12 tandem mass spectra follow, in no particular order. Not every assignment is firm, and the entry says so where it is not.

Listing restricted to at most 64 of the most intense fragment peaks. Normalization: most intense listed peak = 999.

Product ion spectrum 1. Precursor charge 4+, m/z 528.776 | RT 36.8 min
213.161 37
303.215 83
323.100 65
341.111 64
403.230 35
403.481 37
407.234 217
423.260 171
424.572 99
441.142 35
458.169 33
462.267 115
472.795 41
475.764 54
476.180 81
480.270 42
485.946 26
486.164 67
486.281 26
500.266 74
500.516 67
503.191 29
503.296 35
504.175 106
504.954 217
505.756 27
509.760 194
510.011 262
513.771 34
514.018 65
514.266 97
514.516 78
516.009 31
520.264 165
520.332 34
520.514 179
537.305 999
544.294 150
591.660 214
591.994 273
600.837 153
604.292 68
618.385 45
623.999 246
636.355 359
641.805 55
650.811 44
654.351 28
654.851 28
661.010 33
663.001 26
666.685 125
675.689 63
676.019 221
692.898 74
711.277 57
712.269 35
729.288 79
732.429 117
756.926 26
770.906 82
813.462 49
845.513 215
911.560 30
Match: D(-h2o)QNYPGAIAIHHPNVAEKR
Reliability: 85%
Competing matches: another sequence or form, probability 15%
Modified residues: dehydration on D1 | Matched intensity: 50% | Cleavages seen: 12 of 18 | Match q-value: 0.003 | Source protein: Protease 1 (P15636)
Identified fragments:
- y2 +KR, 303.215
- y4 +AE, 503.296
- y7 +PNV, 813.462
- y7(2+), 407.234
- y8(2+) +H, 475.764
- y9(2+) +H, 544.294
- y10(2+) +I, 600.837
- y11(2+) +A, 636.355
- y11(3+), 424.572
- y12(2+) +I, 692.898
- y12(3+), 462.267
- y13(3+) +A, 485.946
- y14(2+) +G, 756.926
- y14(3+), 504.954
- y15(3+) +P, 537.305
- y16(3+) +Y, 591.660
- b4, 503.191
- b3-NH3, 323.100
- b4-NH3, 486.164
- b7-NH3, 711.277
- b12-NH3(2+), 641.805
- y13(3+) iso1, 486.281
- y16(3+) iso1, 591.994

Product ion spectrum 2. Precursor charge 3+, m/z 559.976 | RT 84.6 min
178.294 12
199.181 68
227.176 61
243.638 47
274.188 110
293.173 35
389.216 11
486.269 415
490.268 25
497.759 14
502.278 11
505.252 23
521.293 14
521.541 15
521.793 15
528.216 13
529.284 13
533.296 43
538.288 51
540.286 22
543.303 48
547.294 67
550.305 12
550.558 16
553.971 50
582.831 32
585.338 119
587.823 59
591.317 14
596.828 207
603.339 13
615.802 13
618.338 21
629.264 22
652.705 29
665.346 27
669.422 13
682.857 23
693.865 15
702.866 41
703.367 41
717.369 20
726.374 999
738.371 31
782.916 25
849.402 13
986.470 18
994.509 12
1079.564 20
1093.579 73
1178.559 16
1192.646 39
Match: LISEILSESVVPDVR + a sodium ion in place of a proton (+21.982 Da) (site open)
Reliability: 90%
Competing matches: none close
Source protein: SWI/SNF-related matrix-associated actin-dependent regulator of chromatin subfamily E member 1 (Smarce1, O54941)
Identified fragments:
- y2 +VR, 274.188
- y3 +D, 389.216
- y4 +P, 486.269
- y4(2+), 243.638
- y5 +V, 585.338
- y5(2+), 293.173
- y9(2+), 505.252
- y11(2+) +IL, 618.338
- y12(2+) +E, 682.857
- y13(2+) +S, 726.374
- y14(2+) +I, 782.916
- b2 +LI, 227.176
- b6, 669.422
- b9 +SE(na)S, 994.509
- b10 +V, 1093.579
- b11 +V, 1192.646
- y13-H2O(2+), 717.369
- a2, 199.181
- precursor-H2O(3+), 553.971

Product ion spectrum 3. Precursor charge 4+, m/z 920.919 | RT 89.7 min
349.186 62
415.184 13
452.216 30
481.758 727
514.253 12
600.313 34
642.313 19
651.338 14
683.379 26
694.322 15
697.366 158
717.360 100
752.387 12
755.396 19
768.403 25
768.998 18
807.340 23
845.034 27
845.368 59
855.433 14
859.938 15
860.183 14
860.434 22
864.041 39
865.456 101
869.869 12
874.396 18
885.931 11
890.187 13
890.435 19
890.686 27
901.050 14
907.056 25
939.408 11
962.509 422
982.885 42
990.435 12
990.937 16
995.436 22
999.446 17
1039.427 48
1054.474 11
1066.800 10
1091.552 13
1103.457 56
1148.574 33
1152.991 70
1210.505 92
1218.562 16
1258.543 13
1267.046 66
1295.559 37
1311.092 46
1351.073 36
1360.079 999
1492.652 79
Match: APEGDDFLSLHADS(ph)DGEGALQVDLGEPPAPPAADAR
Reliability: 50%
Competing matches: APEGDDFLS(ph)LHADSDGEGALQVDLGEPPAPPAADAR, probability 30%; another sequence or form, probability 20%
Source protein: Splicing factor, arginine/serine-rich 19 (Scaf1, Q5U4C3)
Identified fragments, taking the likeliest candidate:
- y6, 600.313
- y7 +P, 697.366
- y7(2+), 349.186
- y8 +A, 768.403
- y9 +P, 865.456
- y10 +P, 962.509
- y10(2+), 481.758
- y11 +E, 1091.552
- y12 +G, 1148.574
- b8, 845.368
- b19(2+), 982.885
- b20(2+) +L, 1039.427
- b21(2+) +Q, 1103.457
- b22(2+) +V, 1152.991
- b23(2+) +D, 1210.505
- b24(2+) +L, 1267.046
- b25(2+) +G, 1295.559
- b26(2+) +E, 1360.079
- b29(2+) +PPA, 1492.652
- b17-H3PO4(2+), 869.869
- b20-H3PO4(2+), 990.435
- b21-H3PO4(2+), 1054.474
- b24-NH3(2+), 1258.543
- b26-H3PO4(2+), 1311.092
- b26-H2O(2+), 1351.073
- int(DLGE), 415.184
- int(PPAAD), 452.216
- b20-H3PO4(2+) iso1, 990.937

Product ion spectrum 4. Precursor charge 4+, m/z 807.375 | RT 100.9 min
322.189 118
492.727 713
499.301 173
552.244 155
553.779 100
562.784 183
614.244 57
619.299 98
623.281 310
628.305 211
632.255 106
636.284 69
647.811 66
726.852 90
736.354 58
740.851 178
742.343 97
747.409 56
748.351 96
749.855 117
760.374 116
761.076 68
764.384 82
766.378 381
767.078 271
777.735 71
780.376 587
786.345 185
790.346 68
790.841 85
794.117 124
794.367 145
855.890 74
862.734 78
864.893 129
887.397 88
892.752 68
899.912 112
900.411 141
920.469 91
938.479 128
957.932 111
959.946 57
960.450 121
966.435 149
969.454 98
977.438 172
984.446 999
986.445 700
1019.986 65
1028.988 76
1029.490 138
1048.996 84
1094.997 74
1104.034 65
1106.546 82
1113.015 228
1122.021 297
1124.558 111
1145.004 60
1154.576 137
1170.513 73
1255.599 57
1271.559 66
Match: no confident match

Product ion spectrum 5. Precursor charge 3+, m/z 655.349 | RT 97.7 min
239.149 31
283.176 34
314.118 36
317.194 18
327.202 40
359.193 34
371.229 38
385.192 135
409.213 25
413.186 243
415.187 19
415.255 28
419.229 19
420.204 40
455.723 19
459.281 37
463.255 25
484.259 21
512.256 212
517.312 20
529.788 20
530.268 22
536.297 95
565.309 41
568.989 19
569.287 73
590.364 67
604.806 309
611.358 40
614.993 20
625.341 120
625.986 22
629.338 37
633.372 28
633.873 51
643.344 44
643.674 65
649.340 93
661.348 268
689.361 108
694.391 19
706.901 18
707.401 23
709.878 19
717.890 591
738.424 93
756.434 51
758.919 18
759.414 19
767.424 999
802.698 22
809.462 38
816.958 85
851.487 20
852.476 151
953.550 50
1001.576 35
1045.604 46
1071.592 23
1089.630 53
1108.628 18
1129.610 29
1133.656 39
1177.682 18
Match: EMAVVLLANLAQGDSLAAR, carrying a sodium ion in place of a proton (+21.982 Da) at an undetermined site
Reliability: 90%
Competing matches: none close
Source protein: AT-rich interactive domain-containing protein 1A (Arid1a, A2BH40)
Identified fragments:
- y3 +AAR, 317.194
- y5 +SL, 517.312
- y8(2+) +QGD(na), 420.204
- y9(2+) +A, 455.723
- y11(2+) +NL, 569.287
- y12(2+) +A, 604.806
- y13(2+) +L, 661.348
- y14(2+) +L, 717.890
- y15(2+) +V, 767.424
- y16(2+) +V, 816.958
- y17(2+) +A, 852.476
- b5, 530.268
- b6 +L, 643.344
- b7 +L, 756.434
- y15-NH3(2+), 758.919
- b3-H2O, 314.118
- b4-H2O, 413.186
- b6-H2O, 625.341
- b7-H2O, 738.424
- b8-H2O, 809.462
- precursor-H2O(3+), 649.340
- y15-NH3(2+) iso1, 759.414

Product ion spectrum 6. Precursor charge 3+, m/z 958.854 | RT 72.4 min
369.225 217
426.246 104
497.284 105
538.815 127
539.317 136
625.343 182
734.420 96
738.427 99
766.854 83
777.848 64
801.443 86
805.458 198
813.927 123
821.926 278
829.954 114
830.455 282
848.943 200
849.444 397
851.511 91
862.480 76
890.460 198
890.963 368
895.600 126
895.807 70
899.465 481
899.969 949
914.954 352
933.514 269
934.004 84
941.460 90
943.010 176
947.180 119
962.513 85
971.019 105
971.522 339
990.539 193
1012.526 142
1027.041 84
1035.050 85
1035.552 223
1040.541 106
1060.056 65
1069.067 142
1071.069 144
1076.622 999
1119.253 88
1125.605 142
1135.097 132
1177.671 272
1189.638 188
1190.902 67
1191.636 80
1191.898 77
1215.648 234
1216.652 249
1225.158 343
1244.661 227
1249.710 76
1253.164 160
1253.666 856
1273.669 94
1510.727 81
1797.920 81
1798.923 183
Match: HELLLGAAGAGPGAGPQ(deam)QATPGALLQAGPPR
Reliability: 15%
Competing matches: HELLLGAAGAGPGAGPQQ(deam)ATPGALLQAGPPR, probability 15%; another sequence or form, probability 70%
Identified fragments, taking the likeliest candidate:
- y3 +PPR, 369.225
- y4 +G, 426.246
- y5 +A, 497.284
- y6 +Q, 625.343
- y7 +L, 738.427
- y8 +L, 851.511
- y11 +PGA, 1076.622
- y11(2+), 538.815
- y12 +T, 1177.671
- y17(2+), 830.455
- y20(2+) +PGA, 943.010
- y21(2+) +G, 971.522
- y23(2+) +GA, 1035.552
- y24(2+) +A, 1071.069
- y26(2+) +GA, 1135.097
- y27(2+) +L, 1191.636
- b7, 734.420
- b8 +A, 805.458
- b9 +G, 862.480
- b10 +A, 933.514
- b11 +G, 990.539
- b14 +PGA, 1215.648
- b18(2+), 813.927
- b19(2+) +A, 849.444
- b20 +T, 1798.923
- b20(2+), 899.969
- b23(2+) +PGA, 1012.526
- b24(2+) +L, 1069.067
- b25(2+) +L, 1125.605
- b26(2+) +Q, 1189.638
- b27(2+) +A, 1225.158
- b28(2+) +G, 1253.666
- y17-NH3(2+), 821.926
- y20-H2O(2+), 934.004
- y21-H2O(2+), 962.513
- y23-NH3(2+), 1027.041
- b20-H2O(2+), 890.963
- b24-H2O(2+), 1060.056
- b27-NH3(2+), 1216.652
- b28-H2O(2+), 1244.661
- y11(2+) iso1, 539.317

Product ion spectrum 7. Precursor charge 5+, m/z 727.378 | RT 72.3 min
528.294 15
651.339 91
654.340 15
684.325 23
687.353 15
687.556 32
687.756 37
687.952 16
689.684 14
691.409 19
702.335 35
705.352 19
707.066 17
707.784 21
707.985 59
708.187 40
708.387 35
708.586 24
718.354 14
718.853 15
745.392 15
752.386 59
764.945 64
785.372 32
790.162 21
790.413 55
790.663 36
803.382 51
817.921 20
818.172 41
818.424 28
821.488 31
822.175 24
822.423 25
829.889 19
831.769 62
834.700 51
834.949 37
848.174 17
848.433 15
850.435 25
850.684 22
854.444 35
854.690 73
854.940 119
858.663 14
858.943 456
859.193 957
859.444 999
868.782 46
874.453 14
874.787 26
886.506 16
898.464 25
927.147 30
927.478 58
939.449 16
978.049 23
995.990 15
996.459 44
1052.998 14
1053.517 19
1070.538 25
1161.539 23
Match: SIFQHIQSAQSQRS(ph)PSELFAQHIVTIVHHVK
Reliability: 25%
Competing matches: S(ph)IFQHIQSAQSQRSPSELFAQHIVTIVHHVK, probability 10%; SIFQHIQS(ph)AQSQRSPSELFAQHIVTIVHHVK, probability 10%; SIFQHIQSAQS(ph)QRSPSELFAQHIVTIVHHVK, probability 5%; another sequence or form, probability 50%
Identified fragments, taking the likeliest candidate:
- y12(2+), 691.409
- y13(2+) +F, 764.945
- y14(2+) +L, 821.488
- y17(2+) +PSE, 978.049
- y21(3+), 831.769
- y22(3+) +Q, 874.453
- y24(3+) +SA, 927.147
- y29(5+), 687.353
- b17(2+), 996.459
- b18(2+) +L, 1052.998
- b18(3+), 702.335
- b6-H2O, 708.387
- precursor-H3PO4(5+), 707.784
- y29(5+) iso1, 687.556
- y29(5+) iso2, 687.756
- y29(5+) iso3, 687.952
- precursor-H3PO4(5+) iso1, 707.985
- precursor-H3PO4(5+) iso2, 708.187
- y22(3+) iso1, 874.787
- y24(3+) iso1, 927.478

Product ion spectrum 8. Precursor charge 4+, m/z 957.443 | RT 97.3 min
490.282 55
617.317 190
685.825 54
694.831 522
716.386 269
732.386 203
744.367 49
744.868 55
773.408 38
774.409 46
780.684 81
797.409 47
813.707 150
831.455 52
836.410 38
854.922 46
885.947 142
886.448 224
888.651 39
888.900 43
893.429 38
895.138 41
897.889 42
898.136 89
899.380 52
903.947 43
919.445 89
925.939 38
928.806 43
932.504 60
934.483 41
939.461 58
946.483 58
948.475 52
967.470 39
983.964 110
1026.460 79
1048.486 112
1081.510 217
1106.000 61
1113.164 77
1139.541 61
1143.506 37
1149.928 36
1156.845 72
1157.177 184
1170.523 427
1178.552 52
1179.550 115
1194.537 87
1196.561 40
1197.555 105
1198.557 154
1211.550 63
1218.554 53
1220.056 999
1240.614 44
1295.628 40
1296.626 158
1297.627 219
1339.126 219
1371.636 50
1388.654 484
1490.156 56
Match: unidentified

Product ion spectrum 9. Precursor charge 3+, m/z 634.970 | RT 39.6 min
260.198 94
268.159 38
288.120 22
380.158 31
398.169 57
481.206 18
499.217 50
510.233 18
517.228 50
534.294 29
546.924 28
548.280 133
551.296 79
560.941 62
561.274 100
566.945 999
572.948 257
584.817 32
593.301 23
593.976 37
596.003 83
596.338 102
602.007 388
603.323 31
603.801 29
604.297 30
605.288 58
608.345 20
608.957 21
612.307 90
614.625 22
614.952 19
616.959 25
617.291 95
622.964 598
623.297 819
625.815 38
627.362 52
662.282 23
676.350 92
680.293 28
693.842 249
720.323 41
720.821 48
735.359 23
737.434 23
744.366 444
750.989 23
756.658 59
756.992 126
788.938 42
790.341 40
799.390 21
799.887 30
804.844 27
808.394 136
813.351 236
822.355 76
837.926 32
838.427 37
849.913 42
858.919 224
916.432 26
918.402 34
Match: ADTQTYQPYNKDW(diox)IK
Reliability: 85%
Competing matches: another sequence or form, probability 15%
Modified residues: dioxidation on W13 | Matched intensity: 35% | Cleavages seen: 9 of 14 | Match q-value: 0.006 | Source protein: Enhancer of rudimentary homolog (Erh, P84089)
Identified fragments:
- y2 +IK, 260.198
- y4 +DW(diox), 593.301
- y8(2+), 548.280
- y9(2+) +Q, 612.307
- y10(2+) +Y, 693.842
- y11(2+) +T, 744.366
- y12(2+) +Q, 808.394
- y13(2+) +T, 858.919
- y13(3+), 572.948
- y14(2+) +D, 916.432
- b3 +ADT, 288.120
- b5 +QT, 517.228
- b6 +Y, 680.293
- b13(2+), 822.355
- y9-NH3(2+), 603.801
- y11-H2O(2+), 735.359
- y12-H2O(2+), 799.390
- y12-NH3(2+), 799.887
- y13-H2O(2+), 849.913
- b4-H2O, 398.169
- b5-H2O, 499.217
- b6-H2O, 662.282
- b7-H2O, 790.341
- b13-H2O(2+), 813.351
- y9-NH3(2+) iso1, 604.297

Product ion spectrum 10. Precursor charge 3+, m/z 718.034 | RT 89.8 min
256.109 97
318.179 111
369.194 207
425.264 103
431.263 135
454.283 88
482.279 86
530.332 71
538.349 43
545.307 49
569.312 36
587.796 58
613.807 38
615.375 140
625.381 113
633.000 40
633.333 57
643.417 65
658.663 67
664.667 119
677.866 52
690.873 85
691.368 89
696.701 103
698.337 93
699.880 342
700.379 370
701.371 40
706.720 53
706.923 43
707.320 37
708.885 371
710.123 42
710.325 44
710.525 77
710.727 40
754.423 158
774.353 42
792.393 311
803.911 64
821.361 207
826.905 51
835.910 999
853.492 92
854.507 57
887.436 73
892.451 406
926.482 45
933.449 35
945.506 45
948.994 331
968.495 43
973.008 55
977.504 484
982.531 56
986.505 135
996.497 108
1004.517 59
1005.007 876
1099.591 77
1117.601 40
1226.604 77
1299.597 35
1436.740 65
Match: (fo)-WGLLSMPIDEEVESLHLR
Reliability: 35%
Competing matches: another sequence or form, probability 65%
Identified fragments:
- y3 +HLR, 425.264
- y4 +L, 538.349
- y5 +S, 625.381
- y6 +E, 754.423
- y7 +V, 853.492
- y8 +E, 982.531
- y10 +DE, 1226.604
- y10(2+), 613.807
- y12 +PI, 1436.740
- b8, 926.482
- b11 +DEE, 1299.597
- b6-H2O, 698.337

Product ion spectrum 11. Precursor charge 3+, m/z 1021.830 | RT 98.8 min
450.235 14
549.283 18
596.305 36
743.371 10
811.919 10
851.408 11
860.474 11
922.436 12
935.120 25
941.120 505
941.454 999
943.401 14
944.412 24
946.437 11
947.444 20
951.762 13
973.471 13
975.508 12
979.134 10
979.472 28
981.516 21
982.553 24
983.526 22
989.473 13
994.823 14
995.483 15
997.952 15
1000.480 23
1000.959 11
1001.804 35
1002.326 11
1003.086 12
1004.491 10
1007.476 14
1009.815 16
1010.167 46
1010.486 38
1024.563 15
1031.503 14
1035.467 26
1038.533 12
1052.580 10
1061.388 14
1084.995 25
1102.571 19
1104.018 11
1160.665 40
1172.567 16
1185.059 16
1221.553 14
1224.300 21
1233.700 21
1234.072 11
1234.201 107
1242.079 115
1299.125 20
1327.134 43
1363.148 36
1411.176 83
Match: ELPAGINSIVAIASYTGYNQEDSVIM(ox)NR and a sodium ion in place of a proton (+21.982 Da), position not fixed by the fragments
Reliability: 40%
Competing matches: another sequence or form, probability 60%
Identified fragments:
- y4, 549.283
- y16(2+), 943.401
- y18(2+) +AI, 1035.467
- y19(2+) +V, 1084.995
- y21(2+) +SI, 1185.059
- y22(2+) +N, 1242.079
- y24(2+) +GI, 1327.134
- y26(2+) +PA, 1411.176
- y26(3+), 941.120
- b5-H2O, 450.235
- b12-H2O, 1160.665
- y26(3+) iso1, 941.454

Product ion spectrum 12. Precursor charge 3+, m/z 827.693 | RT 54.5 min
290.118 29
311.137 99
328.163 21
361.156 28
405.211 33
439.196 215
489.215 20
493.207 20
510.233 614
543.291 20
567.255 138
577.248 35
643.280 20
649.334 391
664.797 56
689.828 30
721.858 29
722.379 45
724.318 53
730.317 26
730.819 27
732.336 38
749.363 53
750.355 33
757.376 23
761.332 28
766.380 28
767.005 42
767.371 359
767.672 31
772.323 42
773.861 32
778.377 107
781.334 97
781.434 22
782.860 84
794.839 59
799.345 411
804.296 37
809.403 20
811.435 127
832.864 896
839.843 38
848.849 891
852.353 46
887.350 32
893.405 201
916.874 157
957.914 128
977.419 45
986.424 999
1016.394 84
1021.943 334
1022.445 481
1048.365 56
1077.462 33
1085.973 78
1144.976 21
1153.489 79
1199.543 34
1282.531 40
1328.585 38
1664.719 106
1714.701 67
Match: no peptide assigned

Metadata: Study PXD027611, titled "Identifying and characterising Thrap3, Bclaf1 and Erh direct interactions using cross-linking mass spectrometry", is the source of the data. Sample source (organism): Mus musculus. The proteins had been digested by trypsin. Instrument used: Orbitrap Fusion Lumos. Fragmentation used: CID.